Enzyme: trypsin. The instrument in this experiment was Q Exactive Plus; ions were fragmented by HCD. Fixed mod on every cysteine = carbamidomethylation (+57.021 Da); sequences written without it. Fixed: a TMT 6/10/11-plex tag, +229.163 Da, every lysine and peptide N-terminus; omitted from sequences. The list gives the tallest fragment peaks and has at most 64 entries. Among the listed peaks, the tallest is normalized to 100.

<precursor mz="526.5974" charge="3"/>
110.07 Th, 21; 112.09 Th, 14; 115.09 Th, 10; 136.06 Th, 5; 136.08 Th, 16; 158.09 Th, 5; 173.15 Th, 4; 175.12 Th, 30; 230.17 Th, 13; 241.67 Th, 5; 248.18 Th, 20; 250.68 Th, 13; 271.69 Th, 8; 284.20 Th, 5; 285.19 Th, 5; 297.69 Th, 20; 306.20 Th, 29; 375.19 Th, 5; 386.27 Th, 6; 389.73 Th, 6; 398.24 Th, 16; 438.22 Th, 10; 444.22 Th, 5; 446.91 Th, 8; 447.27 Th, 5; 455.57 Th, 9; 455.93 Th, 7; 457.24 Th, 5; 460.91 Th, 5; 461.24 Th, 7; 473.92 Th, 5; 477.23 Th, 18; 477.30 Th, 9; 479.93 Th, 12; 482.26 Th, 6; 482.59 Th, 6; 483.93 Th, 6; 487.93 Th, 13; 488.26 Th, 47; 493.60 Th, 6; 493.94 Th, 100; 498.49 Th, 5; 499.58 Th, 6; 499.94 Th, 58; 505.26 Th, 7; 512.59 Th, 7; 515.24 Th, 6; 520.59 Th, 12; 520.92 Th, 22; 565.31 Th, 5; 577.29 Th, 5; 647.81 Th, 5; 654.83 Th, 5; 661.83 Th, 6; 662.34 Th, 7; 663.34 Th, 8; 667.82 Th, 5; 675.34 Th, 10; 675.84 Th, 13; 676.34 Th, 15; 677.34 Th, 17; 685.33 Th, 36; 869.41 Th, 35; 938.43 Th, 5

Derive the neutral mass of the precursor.
From (m/z − 1.00728) × 3 we get 1576.770 Da.

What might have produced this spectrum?
RRS[Phospho]PSPYYSR
Reliability: high, 98%

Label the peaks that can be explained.
112.09 imm. R-NH3, 136.08 imm. Y, 158.09 y(1)-NH3, 175.12 y(1), 230.17 whole tag, 271.69 b(2)++, 306.20 b(3)-H3PO4++, 386.27 b(1), 398.24 b(5)-H3PO4++, 438.22 b(5)-H2O++, 493.94 precursor-H3PO4+++, 520.59 precursor-H2O+++, 520.92 precursor-NH3+++, 577.29 b(7)++, 685.33 y(5), 869.41 y(7), 938.43 y(8)-H3PO4

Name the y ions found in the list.
y1, y5 and y7.

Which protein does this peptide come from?
Transformer-2 protein homolog alpha (tra2a, Q7T2A0), residues 273 to 282 (shared; other genes: 1).

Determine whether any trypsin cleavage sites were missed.
The sequence shows 2: after R1 and R2.